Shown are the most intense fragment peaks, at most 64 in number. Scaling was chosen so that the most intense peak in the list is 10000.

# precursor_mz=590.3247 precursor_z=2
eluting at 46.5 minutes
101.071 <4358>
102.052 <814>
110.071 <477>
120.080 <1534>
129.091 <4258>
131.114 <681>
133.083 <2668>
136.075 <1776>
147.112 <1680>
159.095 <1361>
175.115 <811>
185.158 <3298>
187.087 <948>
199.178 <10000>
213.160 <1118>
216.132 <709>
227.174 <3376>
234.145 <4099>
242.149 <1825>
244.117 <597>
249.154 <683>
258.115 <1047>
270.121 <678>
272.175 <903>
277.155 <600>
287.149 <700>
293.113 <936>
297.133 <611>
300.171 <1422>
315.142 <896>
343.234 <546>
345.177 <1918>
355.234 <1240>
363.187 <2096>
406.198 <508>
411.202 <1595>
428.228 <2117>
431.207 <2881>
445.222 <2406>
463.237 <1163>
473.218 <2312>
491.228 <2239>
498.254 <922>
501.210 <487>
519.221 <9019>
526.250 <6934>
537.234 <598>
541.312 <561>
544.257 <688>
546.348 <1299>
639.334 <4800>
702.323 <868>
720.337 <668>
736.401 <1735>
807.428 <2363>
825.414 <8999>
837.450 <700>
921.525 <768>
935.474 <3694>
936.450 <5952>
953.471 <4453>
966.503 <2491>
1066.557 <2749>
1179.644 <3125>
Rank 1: ILQWLYESK
Posterior probability: 0.99
PTMs: none; Explained intensity: 57%; Bond coverage: 8 of 8; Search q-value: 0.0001; Order taken from the database: none
What each peak is: 147.112: y1 +K; 234.145: y2 +S; 363.187: y3 +E; 526.250: y4 +Y; 639.334: y5 +L; 825.414: y6 +W; 953.471: y7 +Q; 1066.557: y8 +L; 227.174: b2 +IL; 355.234: b3 +Q; 541.312: b4 +W; 216.132: y2-H2O; 345.177: y3-H2O; 936.450: y7-NH3; 199.178: a2; 1179.644: prec; 242.149: internal LQ; 272.175: internal WL-CO; 277.155: internal LY; 287.149: internal QW-CO; 293.113: internal YE; 300.171: internal WL; 315.142: internal QW; 406.198: internal LYE; 428.228: internal LQW; 463.237: internal WLY; 101.071: Imm-Q; 136.075: Imm-Y

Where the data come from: Cleavage enzyme: trypsin.